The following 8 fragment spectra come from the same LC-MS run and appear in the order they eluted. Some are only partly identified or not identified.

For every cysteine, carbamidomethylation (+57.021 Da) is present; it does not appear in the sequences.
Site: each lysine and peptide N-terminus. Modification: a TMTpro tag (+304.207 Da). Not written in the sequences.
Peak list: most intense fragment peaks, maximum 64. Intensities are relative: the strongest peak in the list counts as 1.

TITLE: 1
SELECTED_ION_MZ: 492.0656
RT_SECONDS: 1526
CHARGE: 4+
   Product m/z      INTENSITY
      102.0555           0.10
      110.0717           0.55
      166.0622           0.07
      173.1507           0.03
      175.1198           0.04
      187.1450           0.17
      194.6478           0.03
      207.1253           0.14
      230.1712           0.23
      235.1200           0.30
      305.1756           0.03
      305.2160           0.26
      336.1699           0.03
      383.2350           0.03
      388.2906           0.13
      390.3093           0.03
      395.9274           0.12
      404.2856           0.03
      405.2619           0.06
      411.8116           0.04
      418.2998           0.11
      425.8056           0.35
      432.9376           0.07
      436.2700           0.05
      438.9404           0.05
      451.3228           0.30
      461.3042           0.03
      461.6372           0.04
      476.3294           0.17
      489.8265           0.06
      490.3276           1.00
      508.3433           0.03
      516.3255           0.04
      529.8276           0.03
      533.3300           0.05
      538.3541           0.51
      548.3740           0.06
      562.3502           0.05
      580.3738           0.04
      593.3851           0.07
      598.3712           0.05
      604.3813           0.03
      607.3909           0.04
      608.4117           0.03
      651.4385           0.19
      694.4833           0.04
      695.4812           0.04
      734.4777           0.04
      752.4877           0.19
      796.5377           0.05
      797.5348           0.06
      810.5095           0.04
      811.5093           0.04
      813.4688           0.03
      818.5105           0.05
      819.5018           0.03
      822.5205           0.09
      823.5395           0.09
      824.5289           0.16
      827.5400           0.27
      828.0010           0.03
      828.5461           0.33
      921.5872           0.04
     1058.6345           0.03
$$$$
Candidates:
- LKEPHTISK - almost certain
Calculated mass: 1964.2240 Da
Intensity explained: 57%
Bond coverage: 7 of 8
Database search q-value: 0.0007
From protein: Lysophospholipase D GDPD1 (Gdpd1, Q9CRY7)
Order not fixed by the main ion series: P4-H5
Peak annotations: 451.3228 y1, 538.3541 y2, 651.4385 y3, 752.4877 y4, 418.2998 b1, 425.8056 b2^2, 490.3276 b3^2, 405.2619 b5^3, 438.9404 b6^3, 734.4777 y4-H2O, 436.2700 y5-H2O^2, 390.3093 a1, 207.1253 int(PH-CO), 235.1200 int(PH), 336.1699 int(PHT), 562.3502 int(KE), 102.0555 Imm-E, 110.0717 Imm-H, 305.2160 cleaved tag

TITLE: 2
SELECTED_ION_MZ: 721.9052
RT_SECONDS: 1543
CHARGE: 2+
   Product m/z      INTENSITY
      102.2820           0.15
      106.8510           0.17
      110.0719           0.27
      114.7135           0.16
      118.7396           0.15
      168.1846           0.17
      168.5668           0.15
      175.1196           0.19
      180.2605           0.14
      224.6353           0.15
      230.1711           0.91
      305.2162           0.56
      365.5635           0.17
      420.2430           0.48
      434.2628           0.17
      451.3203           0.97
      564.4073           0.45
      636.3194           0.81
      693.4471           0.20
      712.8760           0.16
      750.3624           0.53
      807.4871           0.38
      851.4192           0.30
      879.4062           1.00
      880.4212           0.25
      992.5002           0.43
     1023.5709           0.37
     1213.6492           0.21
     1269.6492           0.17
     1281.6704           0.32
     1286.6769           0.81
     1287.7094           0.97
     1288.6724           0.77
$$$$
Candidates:
- DTDNELK - almost certain
Calculated mass: 1441.7910 Da
Intensity explained: 44%
Bond coverage: 5 of 6
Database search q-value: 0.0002
From protein: Metal transporter CNNM4 (Cnnm4, Q69ZF7)
Order not fixed by the main ion series: T2-D3
Peak annotations: 451.3203 y1, 564.4073 y2, 693.4471 y3, 807.4871 y4, 1023.5709 y6, 420.2430 b1, 636.3194 b3, 750.3624 b4, 879.4062 b5, 305.2162 cleaved tag

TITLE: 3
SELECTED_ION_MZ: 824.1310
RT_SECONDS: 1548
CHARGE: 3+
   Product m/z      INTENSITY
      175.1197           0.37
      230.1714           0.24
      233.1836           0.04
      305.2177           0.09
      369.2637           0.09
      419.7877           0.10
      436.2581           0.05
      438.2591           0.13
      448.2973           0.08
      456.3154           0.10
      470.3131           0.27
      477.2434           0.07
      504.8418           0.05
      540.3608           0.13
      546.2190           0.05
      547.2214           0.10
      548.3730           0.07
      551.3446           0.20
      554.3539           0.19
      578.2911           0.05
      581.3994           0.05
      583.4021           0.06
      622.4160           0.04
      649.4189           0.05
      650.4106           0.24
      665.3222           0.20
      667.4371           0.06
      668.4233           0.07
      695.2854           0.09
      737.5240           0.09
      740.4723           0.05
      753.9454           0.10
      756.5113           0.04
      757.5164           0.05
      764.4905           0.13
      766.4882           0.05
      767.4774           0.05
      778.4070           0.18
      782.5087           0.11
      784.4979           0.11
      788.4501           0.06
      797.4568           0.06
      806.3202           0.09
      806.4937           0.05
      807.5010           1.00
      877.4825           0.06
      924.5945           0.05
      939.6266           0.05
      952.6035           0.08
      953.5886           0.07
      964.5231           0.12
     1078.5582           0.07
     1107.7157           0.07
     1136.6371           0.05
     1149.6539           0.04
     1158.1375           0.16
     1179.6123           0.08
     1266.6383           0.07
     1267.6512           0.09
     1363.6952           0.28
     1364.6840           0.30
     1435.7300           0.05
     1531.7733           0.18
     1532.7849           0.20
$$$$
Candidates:
- KTTPAPSTNSVLSTSTNR - almost certain
Calculated mass: 2469.3684 Da
Intensity explained: 42%
Bond coverage: 14 of 17
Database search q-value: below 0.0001
From protein: Serine/threonine-protein kinase MARK2 (Mark2, Q05512)
Order not fixed by the main ion series: P4-A5, S15-N17
Peak annotations: 175.1197 y1, 477.2434 y4, 578.2911 y5, 665.3222 y6, 778.4070 y7, 877.4825 y8, 964.5231 y9, 1078.5582 y10, 1179.6123 y11, 1266.6383 y12, 1363.6952 y13, 1531.7733 y15, 737.5240 b1, 369.2637 b1^2, 419.7877 b2^2, 939.6266 b3, 470.3131 b3^2, 1107.7157 b5, 554.3539 b5^2, 753.9454 b9^2, 797.4568 b10^2, 788.4501 b10-H2O^2, 305.2177 cleaved tag, 1267.6512 y12 13C, 1532.7849 y15 13C

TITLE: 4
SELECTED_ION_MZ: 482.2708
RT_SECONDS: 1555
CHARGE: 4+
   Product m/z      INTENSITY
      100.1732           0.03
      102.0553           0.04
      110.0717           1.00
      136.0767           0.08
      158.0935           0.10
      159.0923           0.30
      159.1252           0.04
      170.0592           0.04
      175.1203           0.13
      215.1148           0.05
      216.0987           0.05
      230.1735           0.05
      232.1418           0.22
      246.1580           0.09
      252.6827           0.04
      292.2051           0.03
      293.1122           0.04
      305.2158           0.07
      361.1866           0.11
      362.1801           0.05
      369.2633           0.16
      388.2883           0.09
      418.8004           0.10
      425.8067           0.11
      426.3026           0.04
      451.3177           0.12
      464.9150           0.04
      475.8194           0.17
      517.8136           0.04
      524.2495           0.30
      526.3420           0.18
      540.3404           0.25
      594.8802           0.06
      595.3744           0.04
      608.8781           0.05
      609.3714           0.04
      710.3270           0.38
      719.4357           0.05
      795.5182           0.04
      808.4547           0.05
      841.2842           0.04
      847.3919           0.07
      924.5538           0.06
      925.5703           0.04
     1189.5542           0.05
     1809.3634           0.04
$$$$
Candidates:
- KVNEHWYEGR - almost certain
Calculated mass: 1925.0405 Da
Intensity explained: 70%
Bond coverage: 9 of 9
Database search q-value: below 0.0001
From protein: Vinexin (Sorbs3, Q9R1Z8)
Order not fixed by the main ion series: none
Peak annotations: 175.1203 y1, 232.1418 y2, 361.1866 y3, 524.2495 y4, 710.3270 y5, 847.3919 y6, 1189.5542 y9, 369.2633 b1^2, 418.8004 b2^2, 475.8194 b3^2, 540.3404 b4^2, 608.8781 b5^2, 158.0935 y1-NH3, 215.1148 y2-NH3, 102.0553 Imm-E, 110.0717 Imm-H, 136.0767 Imm-Y, 159.0923 Imm-W, 305.2158 cleaved tag

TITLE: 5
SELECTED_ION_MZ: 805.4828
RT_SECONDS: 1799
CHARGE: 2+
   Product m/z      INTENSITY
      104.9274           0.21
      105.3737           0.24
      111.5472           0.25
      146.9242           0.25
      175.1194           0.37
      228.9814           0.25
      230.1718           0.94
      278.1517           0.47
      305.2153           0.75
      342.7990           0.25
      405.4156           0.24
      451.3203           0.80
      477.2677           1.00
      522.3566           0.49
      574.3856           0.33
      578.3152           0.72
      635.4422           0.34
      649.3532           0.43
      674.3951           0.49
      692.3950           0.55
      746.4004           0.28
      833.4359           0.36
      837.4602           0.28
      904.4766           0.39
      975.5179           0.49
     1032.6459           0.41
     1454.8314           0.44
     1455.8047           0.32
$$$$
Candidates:
- GDTPASAALAK - highly likely
Calculated mass: 1608.9332 Da
Intensity explained: 49%
Bond coverage: 8 of 10
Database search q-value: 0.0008
From protein: MICOS complex subunit MIC60 (Immt, E9Q800)
Order not fixed by the main ion series: G1-D2, P4-A5
Peak annotations: 451.3203 y1, 522.3566 y2, 635.4422 y3, 1032.6459 y8, 477.2677 b2, 578.3152 b3, 746.4004 b5, 833.4359 b6, 904.4766 b7, 975.5179 b8, 305.2153 cleaved tag

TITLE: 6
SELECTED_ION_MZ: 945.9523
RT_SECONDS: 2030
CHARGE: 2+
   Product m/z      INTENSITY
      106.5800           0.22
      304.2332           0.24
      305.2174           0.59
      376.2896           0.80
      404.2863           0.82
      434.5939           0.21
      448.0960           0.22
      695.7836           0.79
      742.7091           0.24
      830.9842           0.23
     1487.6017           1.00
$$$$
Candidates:
- VYPNMSVETCACR - about even
Peak annotations: 1487.6017 y12, 404.2863 b1, 376.2896 a1

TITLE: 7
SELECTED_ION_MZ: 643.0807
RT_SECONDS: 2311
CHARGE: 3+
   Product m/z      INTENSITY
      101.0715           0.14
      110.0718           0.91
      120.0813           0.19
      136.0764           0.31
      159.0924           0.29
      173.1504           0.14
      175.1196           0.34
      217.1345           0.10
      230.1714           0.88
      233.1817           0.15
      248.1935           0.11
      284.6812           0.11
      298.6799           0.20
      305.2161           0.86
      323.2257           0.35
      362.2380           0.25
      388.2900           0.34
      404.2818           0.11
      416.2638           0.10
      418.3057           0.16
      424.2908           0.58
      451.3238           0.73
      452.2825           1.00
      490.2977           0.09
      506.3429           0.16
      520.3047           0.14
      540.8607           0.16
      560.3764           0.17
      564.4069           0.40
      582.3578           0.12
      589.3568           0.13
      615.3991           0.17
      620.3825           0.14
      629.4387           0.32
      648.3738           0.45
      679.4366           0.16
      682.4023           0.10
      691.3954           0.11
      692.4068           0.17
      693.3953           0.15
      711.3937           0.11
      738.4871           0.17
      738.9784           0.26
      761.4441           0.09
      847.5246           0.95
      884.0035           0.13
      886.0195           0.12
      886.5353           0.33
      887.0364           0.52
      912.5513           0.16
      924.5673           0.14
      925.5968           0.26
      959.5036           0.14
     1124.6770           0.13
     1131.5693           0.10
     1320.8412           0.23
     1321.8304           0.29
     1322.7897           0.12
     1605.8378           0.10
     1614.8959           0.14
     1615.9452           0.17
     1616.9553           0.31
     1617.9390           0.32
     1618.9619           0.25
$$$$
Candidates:
- FPVKPADLK - almost certain
Calculated mass: 1926.2124 Da
Intensity explained: 33%
Bond coverage: 5 of 8
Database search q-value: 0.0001
From protein: Cullin-4B (Cul4b, A2A432)
Order not fixed by the main ion series: P2-K4, P5-A6
Peak annotations: 451.3238 y1, 564.4069 y2, 679.4366 y3, 847.5246 y5, 738.4871 y8^2, 452.2825 b1, 540.8607 b4^2, 424.2908 a1, 629.4387 int(PVK), 912.5513 int(PVKPAD), 120.0813 Imm-F, 305.2161 cleaved tag

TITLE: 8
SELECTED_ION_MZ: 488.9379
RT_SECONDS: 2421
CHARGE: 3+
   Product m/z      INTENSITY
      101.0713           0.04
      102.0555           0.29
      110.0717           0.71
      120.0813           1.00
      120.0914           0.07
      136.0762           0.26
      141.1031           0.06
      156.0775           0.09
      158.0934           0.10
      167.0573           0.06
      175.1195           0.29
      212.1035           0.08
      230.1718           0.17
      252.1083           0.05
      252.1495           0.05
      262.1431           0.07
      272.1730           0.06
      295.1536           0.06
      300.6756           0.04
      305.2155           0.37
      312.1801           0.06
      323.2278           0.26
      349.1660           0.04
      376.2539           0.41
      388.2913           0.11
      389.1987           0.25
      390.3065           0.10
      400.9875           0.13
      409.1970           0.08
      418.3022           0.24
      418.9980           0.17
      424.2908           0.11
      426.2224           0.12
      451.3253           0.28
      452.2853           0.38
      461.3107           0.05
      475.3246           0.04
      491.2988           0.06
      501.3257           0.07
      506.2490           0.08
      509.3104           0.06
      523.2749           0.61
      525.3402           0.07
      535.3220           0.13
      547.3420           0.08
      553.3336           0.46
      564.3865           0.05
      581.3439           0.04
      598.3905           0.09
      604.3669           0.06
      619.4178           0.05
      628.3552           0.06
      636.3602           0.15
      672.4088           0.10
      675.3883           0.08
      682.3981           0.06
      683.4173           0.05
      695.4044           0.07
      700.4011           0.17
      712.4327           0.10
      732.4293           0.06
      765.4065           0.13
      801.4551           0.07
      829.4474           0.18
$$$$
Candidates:
- FTFELPNHR - almost certain
Calculated mass: 1463.7846 Da
Intensity explained: 61%
Bond coverage: 8 of 8
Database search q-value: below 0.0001
From protein: Bridge-like lipid transfer protein family member 1 (Bltp1, A2AAE1)
Order not fixed by the main ion series: none
Peak annotations: 175.1195 y1, 312.1801 y2, 426.2224 y3, 523.2749 y4, 262.1431 y4^2, 636.3602 y5, 765.4065 y6, 452.2853 b1, 553.3336 b2, 700.4011 b3, 829.4474 b4, 158.0934 y1-NH3, 295.1536 y2-NH3, 409.1970 y3-NH3, 506.2490 y4-NH3, 535.3220 b2-H2O, 682.3981 b3-H2O, 424.2908 a1, 525.3402 a2, 672.4088 a3, 801.4551 a4, 212.1035 int(PN), 252.1083 int(NH), 349.1660 int(PNH), 102.0555 Imm-E, 110.0717 Imm-H, 120.0813 Imm-F, 305.2155 cleaved tag

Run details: Derived from Mus musculus. Chronic restraint stress was used to model depression in mice, and proteins of the medial prefrontal cortex were compared between stressed and control mice by TMT-labelled quantitative proteomics. Differential proteins were analysed for functional enrichment, pointing to synaptic function, autophagy and Wnt2b/beta-catenin signalling. Medial prefrontal cortex lysed in SDS buffer with protease inhibitors, reduced with DTT, alkylated with iodoacetamide, acetone precipitated, digested, TMT labelled; LC-MS/MS on Orbitrap Fusion Lumos. Conditions of this sample: material: medial prefrontal cortex. The digestion used trypsin. Spectra from Orbitrap Fusion Lumos.